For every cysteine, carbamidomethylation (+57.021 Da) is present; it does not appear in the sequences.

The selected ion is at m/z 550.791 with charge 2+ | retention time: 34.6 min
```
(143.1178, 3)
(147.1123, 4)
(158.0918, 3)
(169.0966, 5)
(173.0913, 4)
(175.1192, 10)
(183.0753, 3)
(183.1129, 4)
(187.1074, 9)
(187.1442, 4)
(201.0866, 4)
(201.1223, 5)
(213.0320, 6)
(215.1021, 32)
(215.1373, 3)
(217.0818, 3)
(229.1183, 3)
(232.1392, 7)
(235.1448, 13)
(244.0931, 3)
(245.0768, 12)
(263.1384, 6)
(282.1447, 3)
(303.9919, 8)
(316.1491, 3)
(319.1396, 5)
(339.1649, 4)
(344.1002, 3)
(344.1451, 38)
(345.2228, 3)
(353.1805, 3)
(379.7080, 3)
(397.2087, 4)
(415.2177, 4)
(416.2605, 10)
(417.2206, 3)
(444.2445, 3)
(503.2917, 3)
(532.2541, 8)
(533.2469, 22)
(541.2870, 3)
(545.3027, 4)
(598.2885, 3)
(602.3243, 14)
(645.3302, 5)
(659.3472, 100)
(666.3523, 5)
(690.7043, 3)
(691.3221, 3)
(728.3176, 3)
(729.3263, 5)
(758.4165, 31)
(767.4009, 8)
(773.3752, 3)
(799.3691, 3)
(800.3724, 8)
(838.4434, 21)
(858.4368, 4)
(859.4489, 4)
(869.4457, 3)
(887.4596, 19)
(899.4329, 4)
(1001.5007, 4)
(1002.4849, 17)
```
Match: VYATYQVTR - 0.90
PTMs: none | Intensity explained: 14% | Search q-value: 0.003 | Measured neutral mass: 1099.567 Da | Residues the ladder does not order: Q6-T8
Matched peaks: y1-NH3 = 158.0918, y1 = 175.1192, a2 = 235.1448, b2 = 263.1384, b4-H2O = 417.2206, y4 = 503.2917, b5 = 598.2885, y5 = 666.3523, y6 = 767.4009, y7 = 838.4434, y8 = 1001.5007
Probable second peptide in the scan: VDEVGGEALGR (2+), giving b2 = 215.1021, y2 = 232.1392, b3 = 344.1451, y3 = 345.2228, y4 = 416.2605, y5 = 545.3027, y6 = 602.3243, y7 = 659.3472, y8 = 758.4165, y9 = 887.4596, y10 = 1002.4849

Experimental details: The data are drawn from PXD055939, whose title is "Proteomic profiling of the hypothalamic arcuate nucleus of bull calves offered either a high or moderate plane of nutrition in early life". Source organism: Bos taurus. Recorded for this sample: material: hypothalamic arcuate nucleus. The sample was digested using trypsin. Note that the data were acquired on Q Exactive HF with HCD fragmentation.